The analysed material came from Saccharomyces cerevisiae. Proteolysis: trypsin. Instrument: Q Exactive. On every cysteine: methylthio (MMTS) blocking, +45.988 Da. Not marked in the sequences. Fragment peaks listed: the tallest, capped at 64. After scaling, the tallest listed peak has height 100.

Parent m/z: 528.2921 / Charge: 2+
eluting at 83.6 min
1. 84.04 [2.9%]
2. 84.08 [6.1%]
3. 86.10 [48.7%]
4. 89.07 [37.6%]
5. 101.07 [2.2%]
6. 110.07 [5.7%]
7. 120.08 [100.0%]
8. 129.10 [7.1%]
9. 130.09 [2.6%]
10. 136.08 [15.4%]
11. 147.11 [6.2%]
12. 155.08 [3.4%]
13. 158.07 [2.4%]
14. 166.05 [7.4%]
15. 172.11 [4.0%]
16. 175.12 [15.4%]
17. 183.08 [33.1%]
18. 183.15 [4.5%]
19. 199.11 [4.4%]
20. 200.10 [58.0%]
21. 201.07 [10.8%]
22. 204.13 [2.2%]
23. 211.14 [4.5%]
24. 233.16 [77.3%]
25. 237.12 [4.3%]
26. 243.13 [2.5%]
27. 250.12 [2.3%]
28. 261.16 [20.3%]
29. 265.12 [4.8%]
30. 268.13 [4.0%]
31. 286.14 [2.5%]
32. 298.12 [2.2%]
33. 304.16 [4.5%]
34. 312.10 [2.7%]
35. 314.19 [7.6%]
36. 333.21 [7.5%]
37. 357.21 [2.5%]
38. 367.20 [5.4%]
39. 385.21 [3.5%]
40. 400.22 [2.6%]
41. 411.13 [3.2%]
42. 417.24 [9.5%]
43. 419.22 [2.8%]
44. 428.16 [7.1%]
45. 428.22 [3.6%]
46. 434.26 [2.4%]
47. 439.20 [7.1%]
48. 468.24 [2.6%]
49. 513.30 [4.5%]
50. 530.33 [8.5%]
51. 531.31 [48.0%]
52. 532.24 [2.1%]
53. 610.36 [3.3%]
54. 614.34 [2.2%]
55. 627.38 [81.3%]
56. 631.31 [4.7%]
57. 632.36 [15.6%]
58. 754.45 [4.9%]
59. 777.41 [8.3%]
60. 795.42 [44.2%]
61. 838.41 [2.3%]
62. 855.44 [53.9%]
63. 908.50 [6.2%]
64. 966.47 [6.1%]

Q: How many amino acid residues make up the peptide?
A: Its length is 9 residues.

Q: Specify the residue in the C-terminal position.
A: K, that is, lysine.

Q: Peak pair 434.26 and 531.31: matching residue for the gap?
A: Spacing 97.05 -> proline (P), residue mass 97.05.

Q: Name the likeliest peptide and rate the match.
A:
1. FLYTPTSVK - 99%

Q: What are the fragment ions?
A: 120.08 -> imm. F | 233.16 -> a2+ | 86.10 -> imm. L/I | 531.31 -> y5+ | 795.42 -> y7+ | 261.16 -> b2+ | 632.36 -> y6+ | 136.08 -> imm. Y | 777.41 -> y7-H2O+ | 333.21 -> y3+ | 129.10 -> y1-H2O+ | 908.50 -> y8+ | 147.11 -> y1+ | 84.08 -> imm. K-NH3 | 265.12 -> internal YT | 513.30 -> y5-H2O+ | 199.11 -> internal TP | 237.12 -> internal YT-CO | 268.13 -> internal PTS-H2O | 385.21 -> internal PTSV | 130.09 -> y1-NH3+ | 286.14 -> internal PTS | 434.26 -> y4+

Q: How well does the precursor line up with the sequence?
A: Compared with the calculated m/z (528.2922), the error amounts to -0.2 ppm.

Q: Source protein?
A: Tricalbin-3 (TCB3, Q03640), residues 1115 to 1123.